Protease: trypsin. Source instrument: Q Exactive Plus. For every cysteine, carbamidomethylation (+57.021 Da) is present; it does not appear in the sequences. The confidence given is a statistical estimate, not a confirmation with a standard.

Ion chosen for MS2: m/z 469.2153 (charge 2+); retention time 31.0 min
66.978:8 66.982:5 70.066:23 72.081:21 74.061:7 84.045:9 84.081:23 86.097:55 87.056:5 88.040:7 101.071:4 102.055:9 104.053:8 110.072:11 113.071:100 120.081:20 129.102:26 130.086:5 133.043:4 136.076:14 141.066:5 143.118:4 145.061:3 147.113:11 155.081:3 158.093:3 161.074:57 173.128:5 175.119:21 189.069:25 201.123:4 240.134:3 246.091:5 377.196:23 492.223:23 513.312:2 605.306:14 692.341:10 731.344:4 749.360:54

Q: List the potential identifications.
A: GMGSLDAMR
Match probability: 0.99

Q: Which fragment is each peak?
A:
imm L/I	86.097
imm D	88.040
imm M	104.053
int GS	145.061
y1-NH3	158.093
a2	161.074
int SL-CO	173.128
y1	175.119
b2	189.069
int SL	201.123
b3	246.091
y3	377.196
y4	492.223
y5	605.306
y6	692.341
y7-H2O	731.344
y7	749.360

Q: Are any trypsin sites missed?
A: Missed cleavages: none.

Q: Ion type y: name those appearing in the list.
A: y1, y3, y4, y5, y6 and y7.

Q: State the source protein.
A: Inosine-5'-monophosphate dehydrogenase (Q4VRV8), residues 398 to 406.

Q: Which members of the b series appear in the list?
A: b2 and b3.